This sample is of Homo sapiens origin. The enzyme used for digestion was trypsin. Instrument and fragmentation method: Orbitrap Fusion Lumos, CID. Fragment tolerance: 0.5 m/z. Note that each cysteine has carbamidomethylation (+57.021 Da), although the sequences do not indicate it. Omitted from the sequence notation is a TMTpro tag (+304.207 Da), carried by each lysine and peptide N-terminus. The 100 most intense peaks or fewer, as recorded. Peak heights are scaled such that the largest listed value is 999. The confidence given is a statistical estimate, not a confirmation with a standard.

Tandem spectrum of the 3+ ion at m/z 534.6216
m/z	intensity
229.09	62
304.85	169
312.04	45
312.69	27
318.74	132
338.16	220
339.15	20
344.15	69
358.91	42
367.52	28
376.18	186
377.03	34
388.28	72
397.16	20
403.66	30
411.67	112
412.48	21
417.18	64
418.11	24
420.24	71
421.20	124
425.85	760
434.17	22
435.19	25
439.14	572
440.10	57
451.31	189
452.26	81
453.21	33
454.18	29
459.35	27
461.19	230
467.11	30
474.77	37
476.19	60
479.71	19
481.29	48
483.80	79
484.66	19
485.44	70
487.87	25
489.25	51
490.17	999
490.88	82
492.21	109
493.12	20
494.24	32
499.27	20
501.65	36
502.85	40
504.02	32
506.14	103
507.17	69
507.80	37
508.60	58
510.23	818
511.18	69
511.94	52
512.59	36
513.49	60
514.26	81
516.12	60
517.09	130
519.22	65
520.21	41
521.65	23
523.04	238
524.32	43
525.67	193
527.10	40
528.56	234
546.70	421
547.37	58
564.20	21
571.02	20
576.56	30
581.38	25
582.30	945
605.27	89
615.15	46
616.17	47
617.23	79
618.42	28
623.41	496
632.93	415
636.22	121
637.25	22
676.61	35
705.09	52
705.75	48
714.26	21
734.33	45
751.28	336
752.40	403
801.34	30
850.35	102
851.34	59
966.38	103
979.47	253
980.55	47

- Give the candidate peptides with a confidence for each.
  M(+15.99)ALDVEIATYR (very high, 99%)

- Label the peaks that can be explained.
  [(318.74, "b3²⁺"), (338.16, "y2"), (421.20, "y3-H2O"), (425.85, "b5²⁺"), (439.14, "y3"), (440.10, "y3 13C"), (490.17, "b6²⁺"), (492.21, "y4-H2O"), (493.12, "y4-H2O 13C"), (510.23, "y4"), (511.18, "y4 13C"), (528.56, "prec-H2O³⁺"), (546.70, "b7²⁺"), (582.30, "b8²⁺"), (605.27, "y5-H2O"), (623.41, "y5"), (632.93, "b9²⁺"), (636.22, "b3"), (637.25, "b3 13C"), (751.28, "b4"), (752.40, "y6"), (850.35, "b5"), (966.38, "y8"), (979.47, "b6"), (980.55, "b6 13C")]

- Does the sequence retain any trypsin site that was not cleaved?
  Zero.

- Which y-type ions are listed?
  y2, y3, y4, y5, y6 and y8.

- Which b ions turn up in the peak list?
  b3, b4, b5, b6, b7, b8 and b9.